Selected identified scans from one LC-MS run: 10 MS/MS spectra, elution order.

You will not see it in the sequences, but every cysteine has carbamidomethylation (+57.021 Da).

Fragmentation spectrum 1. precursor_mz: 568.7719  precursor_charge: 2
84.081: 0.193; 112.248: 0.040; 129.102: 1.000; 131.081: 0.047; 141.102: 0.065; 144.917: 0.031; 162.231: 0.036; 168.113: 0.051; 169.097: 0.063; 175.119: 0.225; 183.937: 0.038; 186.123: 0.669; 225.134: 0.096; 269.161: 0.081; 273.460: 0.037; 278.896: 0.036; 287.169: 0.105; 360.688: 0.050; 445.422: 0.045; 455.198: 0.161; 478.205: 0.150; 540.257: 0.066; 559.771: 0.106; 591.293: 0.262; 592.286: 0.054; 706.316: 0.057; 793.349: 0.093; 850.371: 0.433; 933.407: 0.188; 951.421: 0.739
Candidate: GKTGSDLGMDR
Assignment confidence: 0.99
Alternatives: n/a
Molecular formula: C44H77N15O18S
Bonds covered: 8 of 10
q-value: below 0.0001
Protein: Uridylate kinase (pyrH, A0ABM5LWD0)
Stretches of unproven order: G8-D10
Fragment ions:
| m/z | ion |
|---|---|
| 84.081 | imm. K-NH3 |
| 168.113 | b2-H2O |
| 169.097 | b2-NH3 |
| 175.119 | y1 |
| 186.123 | b2 |
| 269.161 | b3-H2O |
| 287.169 | b3 |
| 478.205 | y4 |
| 540.257 | y10 2+ |
| 559.771 | prec-H2O 2+ |
| 591.293 | y5 |
| 706.316 | y6 |
| 793.349 | y7 |
| 850.371 | y8 |
| 933.407 | y9-H2O |
| 951.421 | y9 |

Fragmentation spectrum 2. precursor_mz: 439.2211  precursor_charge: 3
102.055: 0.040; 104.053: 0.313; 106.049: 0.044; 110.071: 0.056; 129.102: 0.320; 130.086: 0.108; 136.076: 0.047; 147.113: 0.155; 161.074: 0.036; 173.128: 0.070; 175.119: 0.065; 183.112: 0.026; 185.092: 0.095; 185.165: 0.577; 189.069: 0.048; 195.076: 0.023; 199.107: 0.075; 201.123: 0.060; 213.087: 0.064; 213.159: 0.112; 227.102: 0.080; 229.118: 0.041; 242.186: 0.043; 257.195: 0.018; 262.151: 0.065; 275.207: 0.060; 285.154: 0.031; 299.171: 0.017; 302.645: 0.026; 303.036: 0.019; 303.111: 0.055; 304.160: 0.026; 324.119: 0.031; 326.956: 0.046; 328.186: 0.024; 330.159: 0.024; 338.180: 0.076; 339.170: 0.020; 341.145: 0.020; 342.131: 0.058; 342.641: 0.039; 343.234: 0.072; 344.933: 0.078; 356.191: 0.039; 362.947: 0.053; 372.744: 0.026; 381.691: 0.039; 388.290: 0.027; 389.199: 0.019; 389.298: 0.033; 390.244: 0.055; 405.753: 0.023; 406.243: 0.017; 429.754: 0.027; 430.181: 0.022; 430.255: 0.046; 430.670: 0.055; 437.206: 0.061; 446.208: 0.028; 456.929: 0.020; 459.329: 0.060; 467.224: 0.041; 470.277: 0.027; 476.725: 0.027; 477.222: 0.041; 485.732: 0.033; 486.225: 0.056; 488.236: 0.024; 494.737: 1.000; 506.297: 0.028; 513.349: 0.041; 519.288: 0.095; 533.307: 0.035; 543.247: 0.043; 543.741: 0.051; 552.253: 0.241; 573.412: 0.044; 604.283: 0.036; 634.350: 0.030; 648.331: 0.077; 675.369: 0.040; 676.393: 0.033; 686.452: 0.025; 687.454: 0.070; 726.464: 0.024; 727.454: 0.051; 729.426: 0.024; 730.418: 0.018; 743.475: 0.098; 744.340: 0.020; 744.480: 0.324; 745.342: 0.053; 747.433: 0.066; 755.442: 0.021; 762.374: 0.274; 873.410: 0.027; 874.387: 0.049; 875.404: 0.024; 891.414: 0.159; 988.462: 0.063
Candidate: VIDPENEEKSR
Assignment confidence: 0.99
Alternatives: n/a
Molecular formula: C54H90N16O22
Bonds covered: 9 of 10
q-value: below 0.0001
Protein: Arginine--tRNA ligase (argS, A0ABN3ZG68)
Stretches of unproven order: V1-I2
Fragment ions:
| m/z | ion |
|---|---|
| 102.055 | imm. E |
| 175.119 | y1 |
| 185.092 | DP-CO internal |
| 185.165 | a2 |
| 199.107 | PE-CO internal |
| 201.123 | ID-CO internal |
| 213.087 | DP internal |
| 213.159 | b2 |
| 227.102 | PE internal |
| 229.118 | ID internal |
| 262.151 | y2 |
| 324.119 | DPE-H2O internal |
| 328.186 | b3 |
| 330.159 | y8 3+ |
| 341.145 | PEN internal |
| 342.131 | DPE internal |
| 381.691 | y6 2+ |
| 390.244 | y3 |
| 437.206 | y7-H2O 2+ |
| 446.208 | y7 2+ |
| 485.732 | y8-H2O 2+ |
| 486.225 | y8-NH3 2+ |
| 494.737 | y8 2+ |
| 519.288 | y4 |
| 543.247 | y9-H2O 2+ |
| 543.741 | y9-NH3 2+ |
| 552.253 | y9 2+ |
| 648.331 | y5 |
| 745.342 | y6-NH3 |
| 762.374 | y6 |
| 873.410 | y7-H2O |
| 874.387 | y7-NH3 |
| 891.414 | y7 |
| 988.462 | y8 |
Likely co-fragmented peptide: MGNLAIKK, charge 2, m/z 437.76; its peaks: y1 147.113, b2 189.069, y2 275.207, b3 303.111, y3 388.290, y4 459.329, y6 686.452, y7 743.475

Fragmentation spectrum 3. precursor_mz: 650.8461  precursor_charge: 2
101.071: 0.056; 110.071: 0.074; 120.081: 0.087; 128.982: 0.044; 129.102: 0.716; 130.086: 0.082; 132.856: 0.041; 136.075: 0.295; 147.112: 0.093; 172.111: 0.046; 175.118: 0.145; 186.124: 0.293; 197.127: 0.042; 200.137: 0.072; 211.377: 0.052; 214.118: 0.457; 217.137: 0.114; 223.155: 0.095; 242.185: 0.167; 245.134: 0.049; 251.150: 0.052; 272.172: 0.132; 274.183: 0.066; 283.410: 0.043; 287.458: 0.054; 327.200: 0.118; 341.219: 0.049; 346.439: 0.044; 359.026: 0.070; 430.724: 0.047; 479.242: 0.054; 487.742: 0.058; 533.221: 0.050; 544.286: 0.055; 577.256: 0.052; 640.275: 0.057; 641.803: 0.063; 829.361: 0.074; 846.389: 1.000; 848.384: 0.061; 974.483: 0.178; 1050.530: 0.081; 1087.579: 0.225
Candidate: NVLKPWMQER
Assignment confidence: 0.90
Alternatives: n/a
Molecular formula: C58H93N17O15S
Bonds covered: 4 of 9
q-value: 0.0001
Protein: NAD(FAD) dehydrogenase (BATR1942_12820, A0ABM5M085)
Stretches of unproven order: N1-V2, P5-E9
Fragment ions:
| m/z | ion |
|---|---|
| 101.071 | imm. Q |
| 175.118 | y1 |
| 186.124 | a2 |
| 214.118 | b2 |
| 242.185 | LK internal |
| 327.200 | b3 |
| 487.742 | y7 2+ |
| 544.286 | y8 2+ |
| 829.361 | y6-NH3 |
| 846.389 | y6 |
| 974.483 | y7 |

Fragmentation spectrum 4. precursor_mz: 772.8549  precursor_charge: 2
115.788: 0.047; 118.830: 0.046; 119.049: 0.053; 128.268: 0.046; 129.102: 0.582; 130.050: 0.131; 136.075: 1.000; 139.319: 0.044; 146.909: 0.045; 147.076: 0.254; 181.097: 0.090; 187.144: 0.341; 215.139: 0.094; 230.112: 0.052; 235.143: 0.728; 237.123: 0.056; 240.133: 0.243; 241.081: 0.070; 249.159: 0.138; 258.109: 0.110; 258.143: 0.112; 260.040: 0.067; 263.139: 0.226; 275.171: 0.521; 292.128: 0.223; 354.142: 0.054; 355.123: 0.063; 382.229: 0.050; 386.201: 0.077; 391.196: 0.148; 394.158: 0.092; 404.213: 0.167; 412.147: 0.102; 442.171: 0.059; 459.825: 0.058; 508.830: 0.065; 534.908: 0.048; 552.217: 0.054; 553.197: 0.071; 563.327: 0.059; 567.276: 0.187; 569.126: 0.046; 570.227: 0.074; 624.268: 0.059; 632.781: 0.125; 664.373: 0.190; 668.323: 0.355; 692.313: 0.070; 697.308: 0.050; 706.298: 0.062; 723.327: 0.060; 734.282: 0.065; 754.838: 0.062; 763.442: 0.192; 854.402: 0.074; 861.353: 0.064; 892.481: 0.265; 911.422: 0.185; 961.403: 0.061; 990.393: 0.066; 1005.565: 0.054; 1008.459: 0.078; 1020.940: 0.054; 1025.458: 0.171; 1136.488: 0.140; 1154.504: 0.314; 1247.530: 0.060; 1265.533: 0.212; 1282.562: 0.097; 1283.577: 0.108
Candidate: VYQENGWTYEKQ
Assignment confidence: 0.99
Alternatives: n/a
Molecular formula: C70H97N17O23
Bonds covered: 10 of 11
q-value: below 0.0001
Protein: RNA-binding protein (BATR1942_03150, A0ABM5LUR0)
Stretches of unproven order: V1-Y2
Fragment ions:
| m/z | ion |
|---|---|
| 130.050 | y1-NH3 |
| 136.075 | imm. Y |
| 147.076 | y1 |
| 230.112 | QE-CO internal |
| 235.143 | a2 |
| 258.109 | QE internal |
| 258.143 | y2-NH3 |
| 263.139 | b2 |
| 275.171 | y2 |
| 292.128 | YQ internal |
| 386.201 | y3-H2O |
| 391.196 | b3 |
| 394.158 | TYE internal |
| 404.213 | y3 |
| 567.276 | y4 |
| 632.781 | y10-H2O 2+ |
| 668.323 | y5 |
| 854.402 | y6 |
| 911.422 | y7 |
| 961.403 | b8-NH3 |
| 1025.458 | y8 |
| 1136.488 | y9-H2O |
| 1154.504 | y9 |
| 1265.533 | y10-NH3 |
| 1282.562 | y10 |
Likely co-fragmented peptide: TINSTKEYATSDIEVTYRPK, charge 3, m/z 772.73; its peaks: b2 215.139, y4 563.327, y5 664.373, y6 763.442, y7 892.481, y8 1005.565

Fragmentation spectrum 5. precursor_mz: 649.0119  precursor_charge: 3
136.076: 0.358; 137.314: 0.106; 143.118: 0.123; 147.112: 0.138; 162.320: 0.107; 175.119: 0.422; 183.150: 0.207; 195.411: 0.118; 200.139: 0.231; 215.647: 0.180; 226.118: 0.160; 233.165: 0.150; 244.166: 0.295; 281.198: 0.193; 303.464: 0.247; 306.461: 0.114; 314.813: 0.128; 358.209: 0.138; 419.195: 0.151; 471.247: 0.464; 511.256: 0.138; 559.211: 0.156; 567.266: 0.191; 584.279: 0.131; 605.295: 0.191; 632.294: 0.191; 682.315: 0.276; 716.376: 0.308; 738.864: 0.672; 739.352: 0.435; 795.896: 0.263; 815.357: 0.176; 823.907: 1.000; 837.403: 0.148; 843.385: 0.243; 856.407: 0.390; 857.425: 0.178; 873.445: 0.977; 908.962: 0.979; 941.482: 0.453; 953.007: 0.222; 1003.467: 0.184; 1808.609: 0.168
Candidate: KAVGILTEMQAEEDRVR
Assignment confidence: 0.99
Alternatives: n/a
Molecular formula: C81H141N25O28S
Bonds covered: 8 of 16
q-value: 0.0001
Protein: Bifunctional ligase/repressor BirA (birA, A0ABN3Z9T0)
Stretches of unproven order: G4-I5, T7-E8, M9-D14, R15-V16
Fragment ions:
| m/z | ion |
|---|---|
| 175.119 | y1 |
| 200.139 | b2 |
| 215.647 | y3 2+ |
| 281.198 | b3-H2O |
| 567.266 | y9 2+ |
| 682.315 | y11 2+ |
| 738.864 | y12 2+ |
| 823.907 | y14 2+ |
| 873.445 | y15 2+ |
| 908.962 | y16 2+ |
Likely co-fragmented peptide: VAKEEPSDFPQNMLNPK, charge 3, m/z 648.65; its peaks: y1 147.112, y2 244.166, y3 358.209, y6 716.376, b8 856.407, y8 941.482, b9 1003.467

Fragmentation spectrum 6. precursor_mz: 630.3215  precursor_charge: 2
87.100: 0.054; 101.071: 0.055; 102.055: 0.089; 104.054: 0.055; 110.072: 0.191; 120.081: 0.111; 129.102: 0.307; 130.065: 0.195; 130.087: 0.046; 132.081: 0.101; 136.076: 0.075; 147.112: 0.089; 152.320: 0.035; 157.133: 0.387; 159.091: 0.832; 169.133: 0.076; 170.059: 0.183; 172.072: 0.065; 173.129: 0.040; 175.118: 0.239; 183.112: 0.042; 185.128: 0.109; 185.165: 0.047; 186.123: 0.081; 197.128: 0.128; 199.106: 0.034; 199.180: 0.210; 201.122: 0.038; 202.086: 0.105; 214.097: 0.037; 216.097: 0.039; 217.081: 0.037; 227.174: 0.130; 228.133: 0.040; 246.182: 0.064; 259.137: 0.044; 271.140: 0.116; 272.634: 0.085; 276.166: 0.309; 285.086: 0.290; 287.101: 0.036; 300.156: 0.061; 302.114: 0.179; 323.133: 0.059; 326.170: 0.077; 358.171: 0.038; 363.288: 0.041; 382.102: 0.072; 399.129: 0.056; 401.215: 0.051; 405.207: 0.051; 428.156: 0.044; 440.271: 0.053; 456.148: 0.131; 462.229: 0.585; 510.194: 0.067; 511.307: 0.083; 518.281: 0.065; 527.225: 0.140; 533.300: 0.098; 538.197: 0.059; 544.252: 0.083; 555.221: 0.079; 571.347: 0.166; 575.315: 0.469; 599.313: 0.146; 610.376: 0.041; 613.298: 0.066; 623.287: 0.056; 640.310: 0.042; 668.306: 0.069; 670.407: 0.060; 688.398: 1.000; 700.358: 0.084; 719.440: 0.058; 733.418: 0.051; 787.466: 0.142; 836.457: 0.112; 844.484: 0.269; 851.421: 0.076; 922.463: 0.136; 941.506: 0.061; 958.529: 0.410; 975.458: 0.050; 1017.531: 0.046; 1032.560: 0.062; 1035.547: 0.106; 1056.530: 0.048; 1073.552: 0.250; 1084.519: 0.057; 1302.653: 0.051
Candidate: WDNGVLIGETR
Assignment confidence: 0.99
Alternatives: n/a
Molecular formula: C55H86N16O18
Bonds covered: 10 of 10
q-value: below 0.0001
Protein: Nitroreductase domain-containing protein (BATR1942_19600, A0ABM5M415)
Stretches of unproven order: none
Fragment ions:
| m/z | ion |
|---|---|
| 102.055 | imm. E |
| 159.091 | imm. W |
| 172.072 | NG internal |
| 175.118 | y1 |
| 199.180 | LI-CO internal |
| 227.174 | LI internal |
| 259.137 | y2-NH3 |
| 271.140 | NGV internal |
| 276.166 | y2 |
| 300.156 | IGE internal |
| 302.114 | b2 |
| 399.129 | b3-NH3 |
| 405.207 | y3 |
| 456.148 | b4-NH3 |
| 462.229 | y4 |
| 555.221 | b5-NH3 |
| 575.315 | y5 |
| 668.306 | b6-NH3 |
| 688.398 | y6 |
| 787.466 | y7 |
| 844.484 | y8 |
| 941.506 | y9-NH3 |
| 958.529 | y9 |
| 1056.530 | y10-NH3 |
| 1073.552 | y10 |

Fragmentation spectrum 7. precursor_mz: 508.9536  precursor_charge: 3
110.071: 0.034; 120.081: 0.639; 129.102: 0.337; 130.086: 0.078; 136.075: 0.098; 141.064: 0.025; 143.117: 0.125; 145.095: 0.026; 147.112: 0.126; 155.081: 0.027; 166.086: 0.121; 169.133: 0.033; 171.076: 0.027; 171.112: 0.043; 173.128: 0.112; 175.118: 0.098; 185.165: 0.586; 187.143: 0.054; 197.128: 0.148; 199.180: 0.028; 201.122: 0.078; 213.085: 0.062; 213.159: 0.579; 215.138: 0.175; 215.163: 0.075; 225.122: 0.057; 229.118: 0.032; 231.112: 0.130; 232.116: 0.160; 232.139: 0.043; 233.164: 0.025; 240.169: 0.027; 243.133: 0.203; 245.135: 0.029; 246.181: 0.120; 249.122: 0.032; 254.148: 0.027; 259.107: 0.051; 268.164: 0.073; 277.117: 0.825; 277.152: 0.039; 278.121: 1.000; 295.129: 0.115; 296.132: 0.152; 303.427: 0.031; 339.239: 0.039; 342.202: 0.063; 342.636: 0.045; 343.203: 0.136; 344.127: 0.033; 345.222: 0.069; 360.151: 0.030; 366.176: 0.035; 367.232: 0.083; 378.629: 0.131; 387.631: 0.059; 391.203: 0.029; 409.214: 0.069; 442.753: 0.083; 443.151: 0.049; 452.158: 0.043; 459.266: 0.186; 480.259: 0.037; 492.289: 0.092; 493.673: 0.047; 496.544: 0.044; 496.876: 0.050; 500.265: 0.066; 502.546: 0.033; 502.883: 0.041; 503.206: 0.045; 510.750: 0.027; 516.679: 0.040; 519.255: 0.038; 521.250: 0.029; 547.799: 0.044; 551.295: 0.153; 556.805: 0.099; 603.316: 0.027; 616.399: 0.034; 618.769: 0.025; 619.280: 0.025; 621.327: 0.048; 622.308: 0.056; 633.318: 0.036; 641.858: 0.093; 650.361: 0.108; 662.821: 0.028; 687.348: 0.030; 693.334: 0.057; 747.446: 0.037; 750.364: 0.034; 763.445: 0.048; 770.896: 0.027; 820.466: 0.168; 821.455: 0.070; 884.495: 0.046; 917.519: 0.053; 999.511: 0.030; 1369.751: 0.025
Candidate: ELGIIDHMIKEVK
Assignment confidence: 0.90
Alternatives: n/a
Molecular formula: C68H117N17O20S
Bonds covered: 8 of 12
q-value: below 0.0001
Protein: Acetyl-coenzyme A carboxylase carboxyl transferase subunit alpha (accA, A0ABM5LZV7)
Stretches of unproven order: E1-L2, G3-I4, I9-E11
Fragment ions:
| m/z | ion |
|---|---|
| 110.071 | imm. H |
| 129.102 | y1-H2O |
| 130.086 | y1-NH3 |
| 147.112 | y1 |
| 215.138 | a2 |
| 225.122 | b2-H2O |
| 243.133 | b2 |
| 246.181 | y2 |
| 442.753 | y7 2+ |
| 500.265 | y8 2+ |
| 547.799 | y9-H2O 2+ |
| 556.805 | y9 2+ |
| 616.399 | y5 |
| 641.858 | y11 2+ |
| 747.446 | y6 |
| 884.495 | y7 |
| 999.511 | y8 |
Likely co-fragmented peptide: VPGLVAAFSR, charge 2, m/z 508.80; its peaks: y1 175.118, b2 197.128, b3 254.148, b4 367.232, y3 409.214, y6 650.361, y7 763.445, y8 820.466, y9 917.519

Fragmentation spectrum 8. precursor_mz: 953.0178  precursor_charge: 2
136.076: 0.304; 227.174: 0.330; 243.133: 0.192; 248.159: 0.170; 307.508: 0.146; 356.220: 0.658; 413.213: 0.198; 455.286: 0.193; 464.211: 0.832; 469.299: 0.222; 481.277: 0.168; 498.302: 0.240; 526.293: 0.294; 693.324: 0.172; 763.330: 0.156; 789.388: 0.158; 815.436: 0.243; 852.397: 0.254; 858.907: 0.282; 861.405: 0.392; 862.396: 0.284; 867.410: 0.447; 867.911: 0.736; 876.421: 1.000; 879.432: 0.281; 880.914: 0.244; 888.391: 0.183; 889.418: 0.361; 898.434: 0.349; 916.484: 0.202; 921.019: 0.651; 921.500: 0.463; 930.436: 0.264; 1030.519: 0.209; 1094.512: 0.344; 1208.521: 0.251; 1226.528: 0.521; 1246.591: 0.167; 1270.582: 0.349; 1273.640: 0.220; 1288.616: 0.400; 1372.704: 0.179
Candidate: ILEIVDKNTPM[Oxidation]LEAFR
Assignment confidence: 0.90
Alternatives: n/a
Molecular formula: C85H141N21O26S
Bonds covered: 3 of 15
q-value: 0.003
Protein: Cell division protein FtsZ (ftsZ, A0ABM5LVY4)
Stretches of unproven order: E3-I4, V5-T9, P10-R16
Fragment ions:
| m/z | ion |
|---|---|
| 227.174 | b2 |
| 469.299 | b4 |
| 815.436 | y7-CH4SO |
| 879.432 | y7 |
| 916.484 | y8-CH4SO |
| 1030.519 | y9-CH4SO |
| 1273.640 | y11-CH4SO |
| 1372.704 | y12-CH4SO |

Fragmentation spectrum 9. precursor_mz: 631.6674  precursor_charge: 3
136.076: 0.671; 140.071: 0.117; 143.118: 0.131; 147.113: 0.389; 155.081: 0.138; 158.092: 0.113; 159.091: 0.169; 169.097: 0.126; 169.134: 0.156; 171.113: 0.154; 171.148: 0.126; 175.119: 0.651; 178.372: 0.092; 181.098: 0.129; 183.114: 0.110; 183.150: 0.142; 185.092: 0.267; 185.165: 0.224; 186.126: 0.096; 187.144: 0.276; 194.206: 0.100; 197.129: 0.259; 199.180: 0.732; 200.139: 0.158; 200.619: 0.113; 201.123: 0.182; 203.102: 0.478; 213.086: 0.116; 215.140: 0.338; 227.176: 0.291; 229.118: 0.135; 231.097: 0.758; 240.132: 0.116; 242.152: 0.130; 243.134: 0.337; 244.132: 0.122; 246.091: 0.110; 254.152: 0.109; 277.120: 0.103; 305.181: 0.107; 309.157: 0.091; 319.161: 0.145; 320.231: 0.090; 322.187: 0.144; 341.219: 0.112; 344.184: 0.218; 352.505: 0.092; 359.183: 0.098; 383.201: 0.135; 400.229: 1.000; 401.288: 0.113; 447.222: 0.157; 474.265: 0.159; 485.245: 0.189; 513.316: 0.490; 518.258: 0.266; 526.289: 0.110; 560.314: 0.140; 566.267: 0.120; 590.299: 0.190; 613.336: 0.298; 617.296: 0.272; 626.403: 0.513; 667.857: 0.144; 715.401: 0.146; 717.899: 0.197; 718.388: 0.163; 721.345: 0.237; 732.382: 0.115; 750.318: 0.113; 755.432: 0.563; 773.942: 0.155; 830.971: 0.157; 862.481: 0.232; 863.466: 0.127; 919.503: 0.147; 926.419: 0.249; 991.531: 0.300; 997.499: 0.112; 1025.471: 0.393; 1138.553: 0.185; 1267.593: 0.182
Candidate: MNLLSHDDVLEILPQR
Assignment confidence: 0.99
Alternatives: n/a
Molecular formula: C82H137N23O26S
Bonds covered: 8 of 15
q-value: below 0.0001
Protein: (3R)-hydroxymyristoyl-ACP dehydratase (fabZ, A0ABM5LTM0)
Stretches of unproven order: M1-N2, L3-S5, H6-V9, P14-Q15
Fragment ions:
| m/z | ion |
|---|---|
| 158.092 | y1-NH3 |
| 175.119 | y1 |
| 200.619 | y3 2+ |
| 246.091 | b2 |
| 341.219 | NLL internal |
| 383.201 | y3-NH3 |
| 400.229 | y3 |
| 513.316 | y4 |
| 626.403 | y5 |
| 667.857 | y11 2+ |
| 755.432 | y6 |
| 1025.471 | b9 |
| 1138.553 | b10 |
| 1267.593 | b11 |

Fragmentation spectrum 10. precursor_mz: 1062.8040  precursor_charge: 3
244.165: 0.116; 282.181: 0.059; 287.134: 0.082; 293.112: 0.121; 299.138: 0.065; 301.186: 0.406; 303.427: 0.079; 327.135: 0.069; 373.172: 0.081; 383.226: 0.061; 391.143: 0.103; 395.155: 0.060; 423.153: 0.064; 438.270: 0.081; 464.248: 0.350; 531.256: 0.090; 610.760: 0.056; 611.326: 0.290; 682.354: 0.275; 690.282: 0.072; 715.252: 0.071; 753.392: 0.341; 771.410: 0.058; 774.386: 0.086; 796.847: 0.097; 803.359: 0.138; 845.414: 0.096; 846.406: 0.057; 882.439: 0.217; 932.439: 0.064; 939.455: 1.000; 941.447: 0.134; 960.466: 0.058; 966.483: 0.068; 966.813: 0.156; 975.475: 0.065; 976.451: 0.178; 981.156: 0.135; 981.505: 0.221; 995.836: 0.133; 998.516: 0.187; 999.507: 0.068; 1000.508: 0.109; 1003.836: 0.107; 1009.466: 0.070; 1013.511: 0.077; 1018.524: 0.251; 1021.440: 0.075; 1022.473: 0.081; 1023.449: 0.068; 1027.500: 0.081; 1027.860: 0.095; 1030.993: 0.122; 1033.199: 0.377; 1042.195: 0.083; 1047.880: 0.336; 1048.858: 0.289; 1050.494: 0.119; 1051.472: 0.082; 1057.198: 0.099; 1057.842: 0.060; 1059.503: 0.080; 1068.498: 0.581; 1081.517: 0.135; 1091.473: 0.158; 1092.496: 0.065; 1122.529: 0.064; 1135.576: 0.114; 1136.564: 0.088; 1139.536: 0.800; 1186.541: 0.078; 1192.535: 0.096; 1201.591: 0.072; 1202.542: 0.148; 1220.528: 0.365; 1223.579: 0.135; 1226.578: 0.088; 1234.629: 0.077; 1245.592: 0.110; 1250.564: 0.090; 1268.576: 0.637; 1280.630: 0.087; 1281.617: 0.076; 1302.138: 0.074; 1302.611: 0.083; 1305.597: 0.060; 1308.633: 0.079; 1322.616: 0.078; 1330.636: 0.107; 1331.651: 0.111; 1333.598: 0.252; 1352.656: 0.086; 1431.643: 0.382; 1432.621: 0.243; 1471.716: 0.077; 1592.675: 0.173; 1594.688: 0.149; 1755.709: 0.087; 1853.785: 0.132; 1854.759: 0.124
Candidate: AQSMLKDAMDEIGSDYYEAEGEAAFYGPK
Assignment confidence: 0.99
Alternatives: n/a
Molecular formula: C139H204N32O50S2
Bonds covered: 21 of 28
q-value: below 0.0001
Protein: Threonine--tRNA ligase (thrS, A0ABM5LZS5)
Stretches of unproven order: A1-S3, M4-L5, K6-D7, G13-D15, P28-K29
Fragment ions:
| m/z | ion |
|---|---|
| 244.165 | y2 |
| 287.134 | b3 |
| 293.112 | YE internal |
| 299.138 | YY-CO internal |
| 301.186 | y3 |
| 327.135 | YY internal |
| 373.172 | IGSD internal |
| 423.153 | GSDY internal |
| 464.248 | y4 |
| 531.256 | b5 |
| 610.760 | b11 2+ |
| 611.326 | y5 |
| 682.354 | y6 |
| 753.392 | y7 |
| 774.386 | b7 |
| 796.847 | b15 2+ |
| 845.414 | b8 |
| 882.439 | y8 |
| 939.455 | y9 |
| 976.451 | b9 |
| 1050.494 | y10-H2O |
| 1051.472 | y10-NH3 |
| 1068.498 | y10 |
| 1091.473 | b10 |
| 1139.536 | y11 |
| 1192.535 | a11 |
| 1220.528 | b11 |
| 1250.564 | y12-H2O |
| 1268.576 | y12 |
| 1333.598 | b12 |
| 1431.643 | y13 |
| 1592.675 | b15 |
| 1594.688 | y14 |
| 1853.785 | y17 |

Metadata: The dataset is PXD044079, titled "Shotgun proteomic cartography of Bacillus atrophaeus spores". Organism(s): Bacillus atrophaeus ATCC 9372. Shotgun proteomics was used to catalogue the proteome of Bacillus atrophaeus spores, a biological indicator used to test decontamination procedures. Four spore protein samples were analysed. The sample: strain: ATCC 9372; material: spores; extract: SDS-PAGE single band, trypsin digest. enzyme=trypsin. These spectra were measured on Q Exactive HF.